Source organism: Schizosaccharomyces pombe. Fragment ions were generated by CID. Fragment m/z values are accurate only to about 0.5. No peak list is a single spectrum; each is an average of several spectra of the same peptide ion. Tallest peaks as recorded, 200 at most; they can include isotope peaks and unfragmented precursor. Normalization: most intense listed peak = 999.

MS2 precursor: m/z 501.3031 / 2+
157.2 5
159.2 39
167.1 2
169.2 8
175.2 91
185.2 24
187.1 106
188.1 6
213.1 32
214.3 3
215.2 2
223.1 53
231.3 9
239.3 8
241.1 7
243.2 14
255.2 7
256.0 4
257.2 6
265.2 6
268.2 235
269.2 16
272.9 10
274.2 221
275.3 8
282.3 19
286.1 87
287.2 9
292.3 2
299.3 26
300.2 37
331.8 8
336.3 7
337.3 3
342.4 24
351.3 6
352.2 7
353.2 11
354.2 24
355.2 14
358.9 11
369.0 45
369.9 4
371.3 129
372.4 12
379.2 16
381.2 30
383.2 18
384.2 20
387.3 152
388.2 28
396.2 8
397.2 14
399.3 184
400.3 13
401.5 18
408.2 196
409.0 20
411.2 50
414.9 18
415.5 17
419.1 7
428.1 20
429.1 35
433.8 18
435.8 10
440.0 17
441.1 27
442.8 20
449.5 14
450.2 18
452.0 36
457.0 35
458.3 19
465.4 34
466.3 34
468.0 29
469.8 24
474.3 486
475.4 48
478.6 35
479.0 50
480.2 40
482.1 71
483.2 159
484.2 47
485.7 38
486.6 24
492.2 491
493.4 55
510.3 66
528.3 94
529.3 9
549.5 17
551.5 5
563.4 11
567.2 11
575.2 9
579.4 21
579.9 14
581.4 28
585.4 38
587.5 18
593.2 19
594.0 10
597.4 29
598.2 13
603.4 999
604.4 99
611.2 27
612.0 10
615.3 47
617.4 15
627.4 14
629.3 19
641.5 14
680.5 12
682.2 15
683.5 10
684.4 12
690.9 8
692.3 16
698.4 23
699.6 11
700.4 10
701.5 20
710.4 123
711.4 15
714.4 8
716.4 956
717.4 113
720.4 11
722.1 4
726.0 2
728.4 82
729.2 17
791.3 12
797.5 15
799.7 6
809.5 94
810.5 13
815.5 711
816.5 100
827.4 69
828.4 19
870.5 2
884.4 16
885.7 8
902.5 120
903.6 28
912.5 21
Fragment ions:
mz,ion
603.4,y5
716.4,y6
815.5,y7
492.2,parent-H2O^2
474.3,y4
268.2,b3-H2O
274.2,y2
408.2,y7^2
399.3,b4
387.3,y3
371.3,a4
710.4,b7-H2O
902.5,y8
717.4,y6+i
187.1,b2
816.5,y7+i
604.4,y5+i
809.5,b8-H2O
528.3,b5
175.2,y1
286.1,b3
728.4,b7
827.4,b8
510.3,b5-H2O
475.4,y4+i
615.3,b6
159.2,a2
585.4,y5-H2O
381.2,b4-H2O
597.4,b6-H2O
903.6,y8+i
388.2,y3+i
698.4,y6-H2O
828.4,b8+i
711.4,b7-H2O+i
400.3,b4+i
810.5,b8-H2O+i
699.6,y6-H2O+i
529.3,b5+i
Shortlist: {"VSVLESLVR": 0.99}
Modifications: none | Molecular formula: C44H80N12O14 | Theoretical neutral mass: 1000.5917 Da | Matched intensity: 75% | Bonds covered: 8 of 8 | From protein: ATP synthase subunit delta, mitochondrial (atp16, Q9P6R6) | Position in protein: 156-164 | Species: Schizosaccharomyces pombe